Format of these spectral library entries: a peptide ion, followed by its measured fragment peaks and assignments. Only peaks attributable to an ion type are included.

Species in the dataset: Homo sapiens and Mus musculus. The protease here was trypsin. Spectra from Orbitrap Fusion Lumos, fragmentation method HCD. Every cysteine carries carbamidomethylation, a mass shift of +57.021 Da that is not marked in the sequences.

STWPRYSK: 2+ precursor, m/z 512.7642
	147.113(36) <y1>
	159.092(529) <imm(W)>
	161.092(95) <a2>
	171.076(11) <b2-18>
	189.087(87) <b2>
	234.145(22) <y2>
	254.162(16) <internal PR>
	260.140(32) <internal TW-28>
	288.135(28) <internal TW>
	325.685(32) <y5(2+)>
	357.156(86) <b3-18>
	397.208(14) <y3>
	409.719(12) <y6-18(2+)>
	410.212(147) <y6-17(2+)>
	418.725(304) <y6(2+)>
	460.243(11) <y7-18(2+)>
	469.248(72) <y7(2+)>
	503.759(71) <p-18(2+)>
	553.310(33) <y4>
	628.319(21) <b5>
	632.352(81) <y5-18>
	633.336(49) <y5-17>
	650.362(1000) <y5>
	763.389(15) <a6>
	791.382(20) <b6>
	818.430(34) <y6-18>
	819.414(18) <y6-17>
	836.440(438) <y6>
	850.420(27) <a7>
	878.414(54) <b7>
	937.490(14) <y7>
Chance of being right: 99%

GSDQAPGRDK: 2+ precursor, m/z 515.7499
	145.061(20) <b2>
	147.113(38) <y1>
	172.108(12) <internal QA-28>
	200.103(16) <internal QA>
	242.077(76) <b3-18>
	244.093(117) <internal DQ>
	260.088(44) <b3>
	262.140(17) <y2>
	286.661(20) <y5(2+)>
	311.182(15) <internal PGR>
	313.114(19) <internal SDQ-18>
	315.131(15) <internal DQA>
	331.125(26) <internal SDQ>
	370.136(33) <b4-18>
	371.120(14) <b4-17>
	377.204(50) <y7-18(2+)>
	377.696(86) <y7-17(2+)>
	386.210(37) <y7(2+)>
	388.147(58) <b4>
	402.163(11) <internal SDQA>
	426.208(36) <internal PGRD>
	431.187(17) <a5>
	435.212(13) <y8-17(2+)>
	441.174(44) <b5-18>
	442.157(46) <b5-17>
	443.723(75) <y8(2+)>
	459.184(89) <b5>
	475.263(46) <y4>
	478.727(14) <y9-17(2+)>
	487.239(50) <y9(2+)>
	506.746(63) <p-18(2+)>
	507.237(68) <p-17(2+)>
	554.305(42) <y5-18>
	555.288(31) <y5-17>
	572.315(1000) <y5>
	625.345(21) <y6-18>
	643.353(329) <y6>
	754.385(50) <y7-17>
	769.356(14) <b8>
	771.411(70) <y7>
	884.384(35) <b9>
	886.439(49) <y8>
Chance of being right: 99%